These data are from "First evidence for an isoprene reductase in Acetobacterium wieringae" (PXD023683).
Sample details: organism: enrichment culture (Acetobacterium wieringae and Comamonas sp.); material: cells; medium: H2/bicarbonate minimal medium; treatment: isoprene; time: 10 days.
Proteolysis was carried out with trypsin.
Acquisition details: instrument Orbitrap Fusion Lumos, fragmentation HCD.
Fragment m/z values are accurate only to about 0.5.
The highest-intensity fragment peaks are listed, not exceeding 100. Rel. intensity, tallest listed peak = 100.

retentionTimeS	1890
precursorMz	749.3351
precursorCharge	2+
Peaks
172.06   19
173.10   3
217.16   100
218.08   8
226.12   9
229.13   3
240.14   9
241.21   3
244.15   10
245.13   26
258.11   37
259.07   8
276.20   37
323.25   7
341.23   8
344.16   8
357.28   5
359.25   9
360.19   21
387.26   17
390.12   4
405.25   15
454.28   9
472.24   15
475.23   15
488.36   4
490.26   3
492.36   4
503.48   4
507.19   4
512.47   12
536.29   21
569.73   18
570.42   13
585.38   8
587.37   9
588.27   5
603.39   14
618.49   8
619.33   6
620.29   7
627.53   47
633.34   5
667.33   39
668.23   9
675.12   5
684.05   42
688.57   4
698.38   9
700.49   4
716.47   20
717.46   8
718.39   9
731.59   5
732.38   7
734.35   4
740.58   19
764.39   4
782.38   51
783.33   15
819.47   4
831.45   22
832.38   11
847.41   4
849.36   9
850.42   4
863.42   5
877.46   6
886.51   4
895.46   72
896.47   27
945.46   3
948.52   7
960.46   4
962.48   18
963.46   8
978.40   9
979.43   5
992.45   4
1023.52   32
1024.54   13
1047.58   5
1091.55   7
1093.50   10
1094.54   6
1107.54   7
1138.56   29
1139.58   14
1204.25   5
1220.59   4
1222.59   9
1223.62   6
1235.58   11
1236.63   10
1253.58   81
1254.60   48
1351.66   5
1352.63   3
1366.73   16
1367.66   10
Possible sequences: {"MLDDKLDMMEEK": 0.99}
Precursor error: -0.3 ppm
Bonds covered: 11 of 11
Precursor neutral mass: 1496.656 Da
Order not fixed by the main ion series: none
Annotation: y2 (276.20), y3 (405.25), y4 (536.29), y5 (667.33), y6 (782.38), y7 (895.46), y8 (1023.52), y8^2 (512.47), y9 (1138.56), y9^2 (569.73), y10 (1253.58), y10^2 (627.53), y11 (1366.73), y11^2 (684.05), b2 (245.13), b3 (360.19), b4 (475.23), b5 (603.39), b6 (716.47), b7 (831.45), b8 (962.48), b9 (1093.50), b10 (1222.59), b11 (1351.66), y3-H2O (387.26), y6-H2O (764.39), y7-H2O (877.46), y10-H2O (1235.58), y10-H2O^2 (618.49), b5-H2O (585.38), b6-H2O (698.38), b8-NH3 (945.46), a2 (217.16), parent-H2O^2 (740.58), y5 13C (668.23), b6 13C (717.46), y6 13C (783.33), b7 13C (832.38), y7 13C (896.47), b8 13C (963.46), y8 13C (1024.54), b9 13C (1094.54), y9 13C (1139.58), b10 13C (1223.62), y10-H2O 13C (1236.63), y10 13C (1254.60), b11 13C (1352.63), y11 13C (1367.66)